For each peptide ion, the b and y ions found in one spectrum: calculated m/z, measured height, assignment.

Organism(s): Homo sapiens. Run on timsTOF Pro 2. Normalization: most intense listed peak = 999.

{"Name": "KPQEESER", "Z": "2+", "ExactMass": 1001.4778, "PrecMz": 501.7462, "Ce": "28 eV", "mzs": [354.21, 391.19, 483.26, 520.24, 612.30, 649.28, 699.33, 777.34, 828.37, 874.39], "intensities": [373, 865, 999, 343, 984, 358, 716, 328, 328, 760], "annotation": ["b3", "y3", "b4", "y4", "b5", "y5", "b6", "y6", "b7", "y7"]}

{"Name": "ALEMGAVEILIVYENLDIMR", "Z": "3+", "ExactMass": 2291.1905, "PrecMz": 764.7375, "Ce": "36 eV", "mzs": [445.21, 534.27, 573.27, 689.87, 761.40, 801.38, 890.44, 914.47, 1027.55, 1053.50, 1054.54], "intensities": [820, 856, 196, 999, 392, 375, 196, 178, 178, 696, 196], "annotation": ["b4", "y4", "b6", "y11++", "y6", "b8", "y7", "b9", "b10", "y8", "y18++"]}

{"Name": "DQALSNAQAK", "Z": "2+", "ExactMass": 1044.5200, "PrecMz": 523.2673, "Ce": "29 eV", "mzs": [244.09, 315.13, 346.21, 417.25, 428.21, 531.29, 618.32, 700.33, 731.40, 802.44], "intensities": [320, 336, 462, 82, 320, 775, 999, 231, 731, 962], "annotation": ["b2", "b3", "y3", "y4", "b4", "y5", "y6", "b7", "y7", "y8"]}

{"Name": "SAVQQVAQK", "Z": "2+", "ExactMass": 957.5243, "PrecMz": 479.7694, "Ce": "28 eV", "mzs": [258.14, 275.17, 346.21, 386.20, 445.28, 514.26, 573.34, 613.33, 684.37, 701.39, 800.46], "intensities": [290, 306, 612, 59, 521, 161, 999, 113, 370, 473, 54], "annotation": ["b3", "y2", "y3", "b4", "y4", "b5", "y5", "b6", "b7", "y6", "y7"]}

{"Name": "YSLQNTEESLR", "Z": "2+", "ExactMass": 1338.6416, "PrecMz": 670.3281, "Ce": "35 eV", "mzs": [251.10, 375.24, 492.25, 504.28, 606.29, 633.32, 734.37, 848.41, 976.47], "intensities": [391, 742, 621, 540, 162, 635, 135, 999, 351], "annotation": ["b2", "y3", "b4", "y4", "b5", "y5", "y6", "y7", "y8"]}

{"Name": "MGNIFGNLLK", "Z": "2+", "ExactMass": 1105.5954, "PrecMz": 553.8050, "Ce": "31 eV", "mzs": [303.11, 487.32, 544.35, 691.41, 804.50, 918.54, 975.56], "intensities": [741, 140, 999, 537, 322, 226, 258], "annotation": ["b3", "y4", "y5", "y6", "y7", "y8", "y9"]}

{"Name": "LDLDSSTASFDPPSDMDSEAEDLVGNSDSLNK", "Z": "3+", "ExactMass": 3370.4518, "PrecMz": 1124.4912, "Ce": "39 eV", "mzs": [261.16, 461.27, 576.30, 681.33, 777.37, 834.40, 890.41, 933.46, 1061.96, 1110.48, 1152.51, 1433.64], "intensities": [583, 513, 333, 583, 597, 611, 333, 305, 305, 999, 305, 472], "annotation": ["y2", "y4", "y5", "y13++", "y7", "y8", "b9", "y9", "y20++", "y21++", "b11", "b14"]}

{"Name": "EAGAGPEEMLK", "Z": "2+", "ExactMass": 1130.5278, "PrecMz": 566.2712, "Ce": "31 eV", "mzs": [258.11, 329.15, 391.24, 520.28, 612.26, 746.38, 803.40, 874.43, 931.46, 1002.49], "intensities": [461, 132, 768, 439, 428, 999, 626, 406, 241, 143], "annotation": ["b3", "b4", "y3", "y4", "b7", "y6", "y7", "y8", "y9", "y10"]}

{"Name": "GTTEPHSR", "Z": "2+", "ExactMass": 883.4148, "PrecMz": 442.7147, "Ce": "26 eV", "mzs": [262.15, 399.21, 496.26, 623.28, 625.31, 710.31, 726.35], "intensities": [62, 118, 999, 91, 187, 59, 257], "annotation": ["y2", "y3", "y4", "b6", "y5", "b7", "y6"]}

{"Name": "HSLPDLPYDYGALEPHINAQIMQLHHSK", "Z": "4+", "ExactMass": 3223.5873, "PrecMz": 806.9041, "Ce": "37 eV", "mzs": [225.10, 332.18, 338.18, 371.20, 380.70, 435.24, 440.73, 462.23, 508.26, 519.75, 550.26, 561.30, 596.82, 601.28, 621.35, 663.35, 665.31, 710.38, 749.41, 760.40, 778.91, 786.37, 827.44, 880.45, 891.96, 923.46, 948.50, 984.02, 1012.53, 1016.99, 1038.49, 1052.51, 1094.06, 1116.54, 1151.57, 1192.63, 1233.11, 1238.60], "intensities": [318, 127, 299, 250, 269, 264, 225, 313, 397, 264, 171, 191, 260, 166, 220, 999, 225, 225, 64, 103, 225, 147, 460, 64, 108, 54, 230, 103, 69, 201, 215, 264, 225, 59, 122, 64, 196, 49], "annotation": ["b2", "b6++", "b3", "y3", "b7++", "b4", "y7++", "b8++", "y4", "b9++", "b5", "y9++", "y10++", "b10++", "y5", "b6", "b12++", "y12++", "y6", "b7", "y13++", "b14++", "y14++", "y7", "y15++", "b8", "y16++", "y17++", "y18++", "b18++", "b9", "b19++", "y19++", "b20++", "y20++", "y10", "y21++", "b22++"]}